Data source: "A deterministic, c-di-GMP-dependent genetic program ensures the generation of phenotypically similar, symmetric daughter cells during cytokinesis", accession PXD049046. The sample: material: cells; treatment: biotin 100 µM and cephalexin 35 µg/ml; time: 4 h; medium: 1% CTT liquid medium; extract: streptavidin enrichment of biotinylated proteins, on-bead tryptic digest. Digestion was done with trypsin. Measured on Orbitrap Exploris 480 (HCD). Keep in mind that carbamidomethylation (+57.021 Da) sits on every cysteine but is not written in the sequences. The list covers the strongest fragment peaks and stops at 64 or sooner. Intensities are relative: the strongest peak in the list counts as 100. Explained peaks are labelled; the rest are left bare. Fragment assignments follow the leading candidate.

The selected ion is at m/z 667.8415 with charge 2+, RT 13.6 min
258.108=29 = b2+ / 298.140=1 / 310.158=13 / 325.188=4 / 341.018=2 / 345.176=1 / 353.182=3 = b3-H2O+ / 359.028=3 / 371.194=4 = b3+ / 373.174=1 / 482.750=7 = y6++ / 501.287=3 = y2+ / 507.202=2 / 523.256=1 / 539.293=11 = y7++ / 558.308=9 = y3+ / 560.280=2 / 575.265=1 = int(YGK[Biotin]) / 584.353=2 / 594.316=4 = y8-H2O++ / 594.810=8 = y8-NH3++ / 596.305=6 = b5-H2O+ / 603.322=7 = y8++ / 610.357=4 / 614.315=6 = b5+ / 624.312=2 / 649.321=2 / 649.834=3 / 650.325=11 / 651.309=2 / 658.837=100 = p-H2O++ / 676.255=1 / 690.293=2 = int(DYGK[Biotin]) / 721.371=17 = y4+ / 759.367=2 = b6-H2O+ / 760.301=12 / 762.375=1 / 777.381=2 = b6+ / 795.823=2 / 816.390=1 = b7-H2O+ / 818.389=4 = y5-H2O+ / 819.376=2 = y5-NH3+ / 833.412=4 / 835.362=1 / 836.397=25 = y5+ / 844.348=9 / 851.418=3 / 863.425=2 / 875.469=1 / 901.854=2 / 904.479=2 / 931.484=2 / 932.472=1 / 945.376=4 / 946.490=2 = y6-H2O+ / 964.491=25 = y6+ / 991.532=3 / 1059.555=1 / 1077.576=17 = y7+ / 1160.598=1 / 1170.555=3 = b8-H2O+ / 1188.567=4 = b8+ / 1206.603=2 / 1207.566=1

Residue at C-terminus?
K = lysine.

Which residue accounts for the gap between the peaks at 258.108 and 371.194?
gap=113.086; residue=leucine or isoleucine (L/I); residue mass=113.084

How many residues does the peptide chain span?
It has 9 residues.

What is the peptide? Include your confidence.
EQIKDYGK[Biotin]K
Certainty: 0.90